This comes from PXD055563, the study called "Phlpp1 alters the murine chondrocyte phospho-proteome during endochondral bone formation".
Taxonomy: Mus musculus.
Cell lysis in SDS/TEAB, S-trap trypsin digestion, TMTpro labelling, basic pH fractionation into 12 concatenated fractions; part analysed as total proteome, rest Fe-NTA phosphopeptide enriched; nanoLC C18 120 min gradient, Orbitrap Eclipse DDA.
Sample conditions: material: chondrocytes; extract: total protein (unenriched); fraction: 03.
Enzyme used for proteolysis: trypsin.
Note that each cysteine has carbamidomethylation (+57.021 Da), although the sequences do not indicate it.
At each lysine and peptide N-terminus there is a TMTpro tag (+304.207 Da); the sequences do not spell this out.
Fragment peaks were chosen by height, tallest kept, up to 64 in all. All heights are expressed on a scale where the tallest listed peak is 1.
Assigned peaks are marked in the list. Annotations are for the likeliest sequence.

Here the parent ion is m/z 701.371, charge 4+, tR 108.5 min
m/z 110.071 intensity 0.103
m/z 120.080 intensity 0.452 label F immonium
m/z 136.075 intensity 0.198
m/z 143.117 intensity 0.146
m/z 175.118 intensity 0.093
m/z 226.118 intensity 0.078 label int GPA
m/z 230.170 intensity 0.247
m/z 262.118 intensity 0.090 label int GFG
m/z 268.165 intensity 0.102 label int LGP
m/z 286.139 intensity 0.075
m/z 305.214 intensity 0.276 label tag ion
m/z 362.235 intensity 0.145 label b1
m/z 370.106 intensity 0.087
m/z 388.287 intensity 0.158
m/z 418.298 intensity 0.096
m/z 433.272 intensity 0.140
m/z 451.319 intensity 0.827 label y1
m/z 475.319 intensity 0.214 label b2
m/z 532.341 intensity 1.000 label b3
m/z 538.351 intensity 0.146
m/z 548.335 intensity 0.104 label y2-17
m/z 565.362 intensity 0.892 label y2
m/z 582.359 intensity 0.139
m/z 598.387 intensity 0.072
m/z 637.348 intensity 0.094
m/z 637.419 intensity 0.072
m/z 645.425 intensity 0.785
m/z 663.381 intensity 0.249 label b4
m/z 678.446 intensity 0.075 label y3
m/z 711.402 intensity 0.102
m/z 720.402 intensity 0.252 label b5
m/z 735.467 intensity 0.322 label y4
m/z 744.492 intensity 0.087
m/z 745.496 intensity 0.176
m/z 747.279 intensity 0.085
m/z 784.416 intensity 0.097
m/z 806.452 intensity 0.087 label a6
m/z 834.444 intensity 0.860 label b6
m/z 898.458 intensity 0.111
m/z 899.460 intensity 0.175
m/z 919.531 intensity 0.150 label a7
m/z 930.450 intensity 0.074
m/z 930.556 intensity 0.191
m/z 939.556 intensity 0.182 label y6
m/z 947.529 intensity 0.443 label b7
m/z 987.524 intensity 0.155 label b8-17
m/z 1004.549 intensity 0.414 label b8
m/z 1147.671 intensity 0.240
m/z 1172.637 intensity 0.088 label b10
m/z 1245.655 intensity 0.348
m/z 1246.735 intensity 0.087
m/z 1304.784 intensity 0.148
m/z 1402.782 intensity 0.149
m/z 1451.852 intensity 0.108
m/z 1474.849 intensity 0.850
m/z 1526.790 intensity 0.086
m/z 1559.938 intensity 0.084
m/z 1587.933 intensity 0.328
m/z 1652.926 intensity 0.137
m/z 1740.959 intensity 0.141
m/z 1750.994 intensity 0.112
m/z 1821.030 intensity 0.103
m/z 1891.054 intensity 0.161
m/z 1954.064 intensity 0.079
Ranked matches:
- GIGMGNLGPAGM[Oxidation]GMEGIGFGINK	low, 50%
- GIGMGNLGPAGMGM[Oxidation]EGIGFGINK	low, 50%
The site of the modification is ambiguous.
Observed mass: 2801.455 Da